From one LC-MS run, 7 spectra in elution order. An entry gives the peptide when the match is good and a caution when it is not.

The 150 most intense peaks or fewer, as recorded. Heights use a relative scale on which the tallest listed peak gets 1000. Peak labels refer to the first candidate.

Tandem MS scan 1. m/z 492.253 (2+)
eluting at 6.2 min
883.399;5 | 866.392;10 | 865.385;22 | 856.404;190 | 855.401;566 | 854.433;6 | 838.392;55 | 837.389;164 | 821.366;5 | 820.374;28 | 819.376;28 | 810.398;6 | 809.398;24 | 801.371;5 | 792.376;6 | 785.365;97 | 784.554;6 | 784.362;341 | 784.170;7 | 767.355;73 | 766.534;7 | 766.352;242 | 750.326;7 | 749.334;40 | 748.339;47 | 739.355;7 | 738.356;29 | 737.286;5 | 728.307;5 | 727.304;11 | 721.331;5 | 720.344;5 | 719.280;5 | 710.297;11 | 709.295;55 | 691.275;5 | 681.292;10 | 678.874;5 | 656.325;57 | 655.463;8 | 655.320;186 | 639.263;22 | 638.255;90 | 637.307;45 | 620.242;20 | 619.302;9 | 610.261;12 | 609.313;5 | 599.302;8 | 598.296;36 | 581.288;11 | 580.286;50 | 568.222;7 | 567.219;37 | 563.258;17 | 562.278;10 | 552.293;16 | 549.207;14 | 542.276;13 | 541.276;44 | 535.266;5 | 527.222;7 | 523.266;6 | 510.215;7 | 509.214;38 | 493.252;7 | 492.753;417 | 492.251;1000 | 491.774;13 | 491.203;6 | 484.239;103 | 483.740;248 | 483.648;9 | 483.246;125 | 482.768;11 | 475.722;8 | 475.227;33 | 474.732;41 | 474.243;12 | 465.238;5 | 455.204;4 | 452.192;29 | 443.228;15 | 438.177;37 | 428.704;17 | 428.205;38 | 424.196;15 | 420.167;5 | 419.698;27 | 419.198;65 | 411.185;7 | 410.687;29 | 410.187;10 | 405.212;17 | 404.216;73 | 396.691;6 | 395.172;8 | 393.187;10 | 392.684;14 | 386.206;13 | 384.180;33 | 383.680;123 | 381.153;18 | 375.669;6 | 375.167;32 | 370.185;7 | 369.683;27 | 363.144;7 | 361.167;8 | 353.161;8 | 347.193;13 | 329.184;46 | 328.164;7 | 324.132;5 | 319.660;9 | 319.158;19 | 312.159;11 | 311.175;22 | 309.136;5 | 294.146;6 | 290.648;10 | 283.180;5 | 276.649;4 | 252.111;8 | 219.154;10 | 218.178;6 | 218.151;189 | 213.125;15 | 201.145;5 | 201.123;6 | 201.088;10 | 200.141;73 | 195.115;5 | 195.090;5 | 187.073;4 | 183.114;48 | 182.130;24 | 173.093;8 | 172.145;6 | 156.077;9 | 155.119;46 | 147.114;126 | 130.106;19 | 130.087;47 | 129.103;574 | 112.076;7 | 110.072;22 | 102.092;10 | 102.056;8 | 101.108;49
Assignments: 147.114 y1, 218.151 y2, 347.193 y3, 404.216 y4, 541.276 y5, 598.296 y6, 655.320 y7, 328.164 y7++, 784.362 y8, 392.684 y8++, 855.401 y9, 428.205 y9++, 200.141 b2, 329.184 b3, 386.206 b4, 443.228 b5, 580.286 b6, 290.648 b6++, 637.307 b7, 319.158 b7++, 766.352 b8, 383.680 b8++, 837.389 b9, 419.198 b9++, 129.103 y1-H2O, 130.087 y1-NH3, 201.123 y2-NH3, 523.266 y5-H2O, 182.130 b2-H2O, 183.114 b2-NH3, 311.175 b3-H2O, 312.159 b3-NH3, 562.278 b6-H2O, 563.258 b6-NH3, 619.302 b7-H2O, 748.339 b8-H2O, 375.167 b8-NH3++, 819.376 b9-H2O, 410.687 b9-NH3++, 101.108 a1, 172.145 a2, 552.293 a6, 609.313 a7, 738.356 a8, 809.398 a9, 483.246 precursor-H2O++, 483.740 precursor-NH3++, 492.251 precursor++, 173.093 AE-CO internal, 187.073 EG internal, 195.090 GH internal, 201.088 AE internal, 252.111 GGH internal, 324.132 HGE internal, 381.153 EGGH internal, 395.172 HGEA internal, 102.056 immonium E, 110.072 immonium H, 130.106 y1-H2O isotope, 201.145 b2 isotope, 219.154 y2 isotope, 319.660 b7++ isotope, 375.669 b8-NH3++ isotope, 384.180 b8++ isotope, 393.187 y8++ isotope, 419.698 b9++ isotope, 428.704 y9++ isotope, 484.239 precursor-NH3++ isotope, 492.753 precursor++ isotope, 493.252 precursor++ 2nd isotope, 542.276 y5 isotope, 581.288 b6 isotope, 599.302 y6 isotope, 656.325 y7 isotope, 739.355 a8 isotope, 767.355 b8 isotope, 785.365 y8 isotope, 810.398 a9 isotope, 820.374 b9-H2O isotope, 838.392 b9 isotope, 856.404 y9 isotope
First choice: KAEGGHGEAK
Certainty: 0.99
Elemental formula: C40H66N14O15
Calculated mass: 982.4832 Da
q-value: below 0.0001

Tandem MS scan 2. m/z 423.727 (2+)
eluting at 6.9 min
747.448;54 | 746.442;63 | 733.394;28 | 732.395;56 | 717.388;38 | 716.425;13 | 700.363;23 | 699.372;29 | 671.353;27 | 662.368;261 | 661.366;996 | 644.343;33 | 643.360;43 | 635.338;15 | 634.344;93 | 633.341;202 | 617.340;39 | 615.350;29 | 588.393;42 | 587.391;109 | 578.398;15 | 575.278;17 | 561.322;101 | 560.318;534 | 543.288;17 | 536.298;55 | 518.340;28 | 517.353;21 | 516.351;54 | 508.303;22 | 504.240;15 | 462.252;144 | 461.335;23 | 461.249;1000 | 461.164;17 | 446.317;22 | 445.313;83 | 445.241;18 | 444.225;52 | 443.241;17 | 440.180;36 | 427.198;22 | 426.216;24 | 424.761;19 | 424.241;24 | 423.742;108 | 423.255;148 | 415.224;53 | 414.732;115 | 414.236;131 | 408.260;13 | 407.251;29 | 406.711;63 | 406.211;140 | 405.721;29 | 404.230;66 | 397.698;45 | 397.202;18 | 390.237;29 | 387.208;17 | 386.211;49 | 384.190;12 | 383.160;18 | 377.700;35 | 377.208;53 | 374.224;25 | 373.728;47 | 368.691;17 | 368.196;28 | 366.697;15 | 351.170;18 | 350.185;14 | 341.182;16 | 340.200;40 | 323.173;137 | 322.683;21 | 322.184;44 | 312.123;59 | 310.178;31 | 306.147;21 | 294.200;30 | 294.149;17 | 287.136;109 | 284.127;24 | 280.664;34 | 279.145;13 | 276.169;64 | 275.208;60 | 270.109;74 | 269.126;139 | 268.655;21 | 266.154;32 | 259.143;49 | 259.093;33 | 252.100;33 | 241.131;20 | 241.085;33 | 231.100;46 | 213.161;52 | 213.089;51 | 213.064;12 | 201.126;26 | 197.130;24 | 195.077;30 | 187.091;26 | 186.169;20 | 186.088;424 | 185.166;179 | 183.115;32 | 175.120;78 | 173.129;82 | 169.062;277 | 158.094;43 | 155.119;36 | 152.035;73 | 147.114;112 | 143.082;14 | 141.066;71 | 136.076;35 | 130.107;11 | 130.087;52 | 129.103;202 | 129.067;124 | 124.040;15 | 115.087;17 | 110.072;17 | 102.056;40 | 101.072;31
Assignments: 175.120 y1, 276.169 y2, 404.230 y3, 461.249 y4, 560.318 y5, 280.664 y5++, 661.366 y6, 186.088 b2, 287.136 b3, 443.241 y4-H2O, 444.225 y4-NH3, 543.288 y5-NH3, 643.360 y6-H2O, 644.343 y6-NH3, 322.184 y6-H2O++, 169.062 b2-NH3, 269.126 b3-H2O, 270.109 b3-NH3, 368.196 b4-H2O, 158.094 a2, 259.143 a3, 173.129 TV-CO internal, 183.115 TV-H2O internal, 201.126 TV internal, 101.072 immonium Q, 187.091 b2 isotope, 322.683 y6-H2O++ isotope, 462.252 y4 isotope, 561.322 y5 isotope, 662.368 y6 isotope
First choice: GQTVGQTR
Certainty: 0.99
Elemental formula: C33H59N13O13
Calculated mass: 845.4355 Da
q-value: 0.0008

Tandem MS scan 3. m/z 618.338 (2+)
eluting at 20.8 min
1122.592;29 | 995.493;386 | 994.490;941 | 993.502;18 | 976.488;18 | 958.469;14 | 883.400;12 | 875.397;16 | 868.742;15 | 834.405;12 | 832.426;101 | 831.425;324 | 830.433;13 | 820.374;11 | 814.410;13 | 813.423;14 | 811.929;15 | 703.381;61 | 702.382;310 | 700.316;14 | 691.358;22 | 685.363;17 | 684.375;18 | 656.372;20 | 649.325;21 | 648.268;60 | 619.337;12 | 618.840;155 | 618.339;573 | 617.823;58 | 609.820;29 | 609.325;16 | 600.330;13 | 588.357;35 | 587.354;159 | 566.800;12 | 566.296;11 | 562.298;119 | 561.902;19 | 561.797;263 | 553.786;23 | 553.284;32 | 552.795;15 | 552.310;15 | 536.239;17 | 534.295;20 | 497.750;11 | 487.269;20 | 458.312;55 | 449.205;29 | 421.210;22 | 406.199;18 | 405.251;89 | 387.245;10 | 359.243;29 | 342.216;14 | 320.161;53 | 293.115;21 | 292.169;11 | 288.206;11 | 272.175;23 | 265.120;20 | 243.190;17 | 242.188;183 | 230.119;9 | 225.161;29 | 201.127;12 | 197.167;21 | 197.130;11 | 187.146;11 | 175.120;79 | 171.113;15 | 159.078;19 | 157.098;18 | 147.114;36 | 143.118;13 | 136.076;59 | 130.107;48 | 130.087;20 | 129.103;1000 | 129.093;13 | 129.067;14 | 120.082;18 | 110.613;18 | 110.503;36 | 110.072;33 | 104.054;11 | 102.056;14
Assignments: 175.120 y1, 288.206 y2, 702.382 y6, 831.425 y7, 994.490 y8, 497.750 y8++, 242.188 b2, 405.251 b3, 534.295 b4, 684.375 y6-H2O, 225.161 b2-NH3, 387.245 b3-H2O, 609.820 precursor-NH3++, 618.339 precursor++, 129.103 GV-CO internal, 157.098 GV internal, 265.120 YE-CO internal, 293.115 YE internal, 406.199 IYE internal, 102.056 immonium E, 136.076 immonium Y, 130.107 GV-CO internal isotope, 243.190 b2 isotope, 618.840 precursor++ isotope, 619.337 precursor++ 2nd isotope, 703.381 y6 isotope, 832.426 y7 isotope, 995.493 y8 isotope
First choice: KIYEEEGVIR
Certainty: 0.90
Alternative assignments: IKYEEEGVIR - 0.05
The peaks leave doubt about the order of one residue pair.
Elemental formula: C55H90N14O18
Calculated mass: 1234.6558 Da
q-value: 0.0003

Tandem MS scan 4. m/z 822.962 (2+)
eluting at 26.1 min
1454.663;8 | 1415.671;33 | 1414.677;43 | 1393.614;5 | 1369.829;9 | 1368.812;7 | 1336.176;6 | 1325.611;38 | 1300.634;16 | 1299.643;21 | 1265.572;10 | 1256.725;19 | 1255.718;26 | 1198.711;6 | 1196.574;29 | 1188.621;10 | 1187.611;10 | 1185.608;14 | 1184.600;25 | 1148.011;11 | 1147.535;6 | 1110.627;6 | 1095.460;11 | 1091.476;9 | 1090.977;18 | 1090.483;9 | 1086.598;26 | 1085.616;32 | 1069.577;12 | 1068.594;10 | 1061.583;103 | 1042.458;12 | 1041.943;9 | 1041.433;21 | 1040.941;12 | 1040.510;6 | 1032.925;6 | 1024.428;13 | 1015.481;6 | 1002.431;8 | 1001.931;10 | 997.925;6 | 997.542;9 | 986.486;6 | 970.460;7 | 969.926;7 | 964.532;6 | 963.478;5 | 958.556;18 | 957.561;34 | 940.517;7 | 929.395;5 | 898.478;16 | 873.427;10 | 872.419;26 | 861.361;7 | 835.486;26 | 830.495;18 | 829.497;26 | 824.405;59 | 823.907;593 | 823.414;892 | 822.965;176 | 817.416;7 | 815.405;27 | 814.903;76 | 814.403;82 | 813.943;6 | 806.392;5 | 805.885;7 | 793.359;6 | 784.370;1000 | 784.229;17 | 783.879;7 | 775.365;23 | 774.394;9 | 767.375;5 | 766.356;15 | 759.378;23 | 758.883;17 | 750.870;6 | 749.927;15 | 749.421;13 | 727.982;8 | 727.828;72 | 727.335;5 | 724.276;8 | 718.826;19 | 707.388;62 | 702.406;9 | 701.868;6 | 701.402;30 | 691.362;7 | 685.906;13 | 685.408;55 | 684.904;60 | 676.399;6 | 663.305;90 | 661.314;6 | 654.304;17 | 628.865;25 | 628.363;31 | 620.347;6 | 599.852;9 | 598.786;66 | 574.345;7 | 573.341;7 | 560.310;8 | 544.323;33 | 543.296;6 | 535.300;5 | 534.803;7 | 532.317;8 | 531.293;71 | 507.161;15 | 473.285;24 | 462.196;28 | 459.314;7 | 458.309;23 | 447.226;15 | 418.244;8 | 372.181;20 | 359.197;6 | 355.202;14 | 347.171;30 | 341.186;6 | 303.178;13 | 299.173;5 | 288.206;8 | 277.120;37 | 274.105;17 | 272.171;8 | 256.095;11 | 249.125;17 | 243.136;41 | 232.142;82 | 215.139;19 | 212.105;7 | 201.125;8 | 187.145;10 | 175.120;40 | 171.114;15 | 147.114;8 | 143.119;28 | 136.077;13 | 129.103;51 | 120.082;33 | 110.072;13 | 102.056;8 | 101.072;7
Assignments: 175.120 y1, 288.206 y2, 458.309 y4, 573.341 y5, 701.402 y6, 829.497 y7, 957.561 y8, 1085.616 y9, 1198.711 y10, 599.852 y10++, 1255.718 y11, 628.363 y11++, 1368.812 y12, 684.904 y12++, 749.421 y13++, 277.120 b2, 447.226 b4, 560.310 b5, 1187.611 b10, 940.517 y8-NH3, 1068.594 y9-NH3, 534.803 y9-NH3++, 676.399 y12-NH3++, 249.125 a2, 532.317 a5, 813.943 precursor-H2O++, 822.965 precursor++, 101.072 immonium Q, 102.056 immonium E, 120.082 immonium F, 459.314 y4 isotope, 535.300 y9-NH3++ isotope, 628.865 y11++ isotope, 685.408 y12++ isotope, 685.906 y12++ 2nd isotope, 702.406 y6 isotope, 749.927 y13++ isotope, 830.495 y7 isotope, 958.556 y8 isotope, 1188.621 b10 isotope, 1256.725 y11 isotope
First choice: FELGLQQKQDAVIR
Certainty: 0.90
Elemental formula: C73H121N21O22
Calculated mass: 1643.8995 Da
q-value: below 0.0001
Looks chimeric with: ENGFGRLPVVDDDGR (2+), giving 232.142 y2, 347.171 y3, 462.196 y4, 774.394 b7, 775.365 y7, 872.419 y8, 1299.643 b12, 1414.677 b13

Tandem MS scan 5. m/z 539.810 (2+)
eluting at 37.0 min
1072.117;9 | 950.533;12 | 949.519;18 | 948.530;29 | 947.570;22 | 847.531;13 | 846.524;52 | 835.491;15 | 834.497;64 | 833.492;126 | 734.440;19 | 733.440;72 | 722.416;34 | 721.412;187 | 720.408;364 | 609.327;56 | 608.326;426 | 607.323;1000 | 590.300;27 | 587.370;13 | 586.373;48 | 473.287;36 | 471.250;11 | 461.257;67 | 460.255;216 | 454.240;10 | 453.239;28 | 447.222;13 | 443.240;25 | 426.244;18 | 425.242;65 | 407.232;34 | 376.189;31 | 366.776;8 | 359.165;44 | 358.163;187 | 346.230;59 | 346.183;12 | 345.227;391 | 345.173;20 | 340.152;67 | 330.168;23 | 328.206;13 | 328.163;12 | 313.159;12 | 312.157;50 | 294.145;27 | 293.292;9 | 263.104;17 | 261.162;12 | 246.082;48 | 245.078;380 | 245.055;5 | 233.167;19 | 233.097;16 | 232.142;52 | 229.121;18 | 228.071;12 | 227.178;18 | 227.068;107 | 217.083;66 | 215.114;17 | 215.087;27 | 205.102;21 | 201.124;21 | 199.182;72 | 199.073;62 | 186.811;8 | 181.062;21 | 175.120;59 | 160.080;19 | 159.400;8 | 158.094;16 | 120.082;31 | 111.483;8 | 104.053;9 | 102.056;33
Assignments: 175.120 y1, 473.287 y4, 586.373 y5, 733.440 y6, 846.524 y7, 947.570 y8, 233.097 b2, 346.183 b3, 158.094 y1-NH3, 215.087 b2-H2O, 205.102 a2, 104.053 immonium M, 120.082 immonium F, 734.440 y6 isotope, 847.531 y7 isotope
First choice: MTLFIALNR
Certainty: 0.90
Elemental formula: C49H83N13O12S
Calculated mass: 1077.6005 Da
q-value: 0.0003
Looks chimeric with: EDLIFDLGR (2+), giving 232.142 y2, 245.078 b2, 345.227 y3, 358.163 b3, 460.255 y4, 471.250 b4, 607.323 y5, 720.408 y6, 833.492 y7

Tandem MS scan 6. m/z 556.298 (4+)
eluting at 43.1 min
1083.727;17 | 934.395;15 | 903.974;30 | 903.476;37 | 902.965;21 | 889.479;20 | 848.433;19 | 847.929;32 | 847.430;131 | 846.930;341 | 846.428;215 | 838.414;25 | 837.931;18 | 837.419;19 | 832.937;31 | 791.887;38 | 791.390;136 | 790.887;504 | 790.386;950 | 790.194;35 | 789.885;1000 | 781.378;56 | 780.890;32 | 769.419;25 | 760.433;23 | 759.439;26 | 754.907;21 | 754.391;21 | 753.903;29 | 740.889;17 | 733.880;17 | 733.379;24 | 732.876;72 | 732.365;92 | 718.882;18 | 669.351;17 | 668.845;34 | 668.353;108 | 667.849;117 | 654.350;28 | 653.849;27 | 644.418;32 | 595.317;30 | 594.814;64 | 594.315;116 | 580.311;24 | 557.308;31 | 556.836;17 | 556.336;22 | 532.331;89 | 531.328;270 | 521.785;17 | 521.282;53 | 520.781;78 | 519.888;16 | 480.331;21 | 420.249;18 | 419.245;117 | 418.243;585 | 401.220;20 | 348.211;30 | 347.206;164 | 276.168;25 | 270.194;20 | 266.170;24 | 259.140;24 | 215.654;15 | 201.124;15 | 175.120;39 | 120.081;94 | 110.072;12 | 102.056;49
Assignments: 175.120 y1, 276.168 y2, 347.206 y3, 418.243 y4, 531.328 y5, 266.170 y5++, 644.418 y6, 759.439 y7, 270.194 b2, 480.331 b4, 769.419 b7, 520.781 b9++, 594.315 b10++, 667.849 b11++, 732.365 b12++, 789.885 b13++, 846.428 b14++, 902.965 b15++, 259.140 y2-NH3, 401.220 y4-NH3, 781.378 b13-NH3++, 837.419 b14-H2O++, 201.124 IS internal, 102.056 immonium E, 120.081 immonium F, 348.211 y3 isotope, 419.245 y4 isotope, 420.249 y4 2nd isotope, 521.282 b9++ isotope, 521.785 b9++ 2nd isotope, 532.331 y5 isotope, 594.814 b10++ isotope, 595.317 b10++ 2nd isotope, 668.353 b11++ isotope, 790.386 b13++ isotope, 790.887 b13++ 2nd isotope, 791.390 b13++ 3rd isotope, 846.930 b14++ isotope, 847.430 b14++ 2nd isotope, 847.929 b14++ 3rd isotope
First choice: RIPISSDRDFFEDLLAATR
Certainty: 0.99
Elemental formula: C98H156N28O31
Calculated mass: 2221.1491 Da
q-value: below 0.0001

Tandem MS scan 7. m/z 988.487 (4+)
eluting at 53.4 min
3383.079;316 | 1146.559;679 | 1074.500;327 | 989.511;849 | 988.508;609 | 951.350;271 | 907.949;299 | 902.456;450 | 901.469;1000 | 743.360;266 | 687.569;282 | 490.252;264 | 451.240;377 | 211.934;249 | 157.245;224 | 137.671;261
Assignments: 490.252 y4, 901.469 y8, 451.240 y8++, 1146.559 y10, 743.360 b7
First choice: SVKEDPSPENVSSSIDQIYAIFANNVNMPSVQDDLK
Certainty: 0.60
Alternative assignments: something unlisted - 0.40

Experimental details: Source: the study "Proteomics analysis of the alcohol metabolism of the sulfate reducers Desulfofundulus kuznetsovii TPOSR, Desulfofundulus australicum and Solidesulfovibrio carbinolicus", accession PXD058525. The sample: material: cells; genotype: wild type; treatment: electron donor: methanol; dose: 20 mM; medium: sulfate basal medium with cobalt and vitamin B12; time: mid-exponential phase. Protease used: trypsin. Setup: Orbitrap Exploris 480, HCD.